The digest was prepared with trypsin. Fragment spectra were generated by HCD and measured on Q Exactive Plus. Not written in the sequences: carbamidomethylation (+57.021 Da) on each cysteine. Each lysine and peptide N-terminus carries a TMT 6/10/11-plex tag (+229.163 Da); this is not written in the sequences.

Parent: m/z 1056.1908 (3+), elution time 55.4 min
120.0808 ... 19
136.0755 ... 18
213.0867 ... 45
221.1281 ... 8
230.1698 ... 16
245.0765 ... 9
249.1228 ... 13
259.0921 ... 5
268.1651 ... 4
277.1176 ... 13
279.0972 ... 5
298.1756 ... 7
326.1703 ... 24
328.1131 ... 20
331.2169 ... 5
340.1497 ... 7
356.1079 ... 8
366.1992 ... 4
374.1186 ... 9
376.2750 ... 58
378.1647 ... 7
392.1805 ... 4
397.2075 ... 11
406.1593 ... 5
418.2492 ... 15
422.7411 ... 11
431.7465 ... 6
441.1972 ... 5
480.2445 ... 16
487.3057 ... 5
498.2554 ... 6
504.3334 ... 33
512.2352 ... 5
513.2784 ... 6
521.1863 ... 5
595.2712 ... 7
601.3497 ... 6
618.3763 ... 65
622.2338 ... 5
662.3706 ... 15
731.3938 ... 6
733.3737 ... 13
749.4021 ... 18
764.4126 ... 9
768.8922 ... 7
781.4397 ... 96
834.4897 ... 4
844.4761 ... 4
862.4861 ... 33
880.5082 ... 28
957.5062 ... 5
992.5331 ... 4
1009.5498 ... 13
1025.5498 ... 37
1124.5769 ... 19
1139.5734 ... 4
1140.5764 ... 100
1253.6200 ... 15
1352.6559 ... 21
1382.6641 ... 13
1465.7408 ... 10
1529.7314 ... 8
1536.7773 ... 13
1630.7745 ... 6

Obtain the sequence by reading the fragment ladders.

The precursor, m/z 1056.1908 with charge state 3+, has neutral mass 3165.551 Da.

Take water plus a proton (19.018) as the start and read the y series from the C-terminus:
y1 376.2750: +357.2572 = K(+229.16)
y2 504.3334: +128.0584 = Q
y3 618.3763: +114.0429 = N
y4 781.4397: +163.0634 = Y
y5 880.5082: +99.0685 = V
y6 1009.5498: +129.0416 = E
y7 1124.5769: +115.0271 = D
y8 1253.6200: +129.0431 = E
y9 1382.6641: +129.0441 = E
y10 1529.7314: +147.0673 = F
y11 1630.7745: +101.0431 = T
Delta (MH+ - last y): 1535.78 = a gap (residues unknown)

Take a proton (1.007) as the start and read the b series from the N-terminus:
b1 331.2169: +330.2096 = T with the terminal +229.16
b2 418.2492: +87.0323 = S
b4 662.3706: +244.1214 = possibly F + P, or L/I + M
b5 749.4021: +87.0315 = S
b6 862.4861: +113.0840 = L/I
b7 1025.5498: +163.0637 = Y
b8 1140.5764: +115.0266 = D
b10 1352.6559: +212.0795 = possibly D + P
b11 1465.7408: +113.0849 = L/I
b12 1536.7773: +71.0365 = A

Sequence with mass gaps: TS[gap 244.1214]SLYD[gap 212.0795]LATFEEDEVYNQK. Read L as L or I.

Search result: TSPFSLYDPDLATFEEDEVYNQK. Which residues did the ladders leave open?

PF accounts for the 244.1214 gap (calc. 244.121).
PD accounts for the 212.0795 gap (calc. 212.080).
Total: 3165.544 Da calculated, 3165.551 Da from the precursor.

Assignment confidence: confident, 99%
Assigned peaks: 376.2750 y1+ | 504.3334 y2+ | 618.3763 y3+ | 781.4397 y4+ | 880.5082 y5+ | 1009.5498 y6+ | 1124.5769 y7+ | 1253.6200 y8+ | 1382.6641 y9+ | 1529.7314 y10+ | 1630.7745 y11+ | 331.2169 b1+ | 418.2492 b2+ | 662.3706 b4+ | 749.4021 b5+ | 862.4861 b6+ | 1025.5498 b7+ | 1140.5764 b8+ | 1352.6559 b10+ | 1465.7408 b11+ | 1536.7773 b12+ | 601.3497 y3-NH3+ | 764.4126 y4-NH3+ | 992.5331 y6-NH3+ | 731.3938 b5-H2O+ | 844.4761 b6-H2O+ | 487.3057 a3+ | 834.4897 a6+ | 213.0867 int DP | 221.1281 int TF-CO | 245.0765 int ED | 249.1228 int TF | 259.0921 int EE | 277.1176 int FE | 279.0972 int YD | 326.1703 int PDL | 328.1131 int DPD | 356.1079 int EED-H2O | 374.1186 int EED | 378.1647 int TFE | 392.1805 int LYD | 397.2075 int PDLA | 406.1593 int FEE | 441.1972 int DPDL | 498.2554 int PDLAT | 521.1863 int FEED | 120.0808 immonium F | 136.0755 immonium Y | 230.1698 intact tag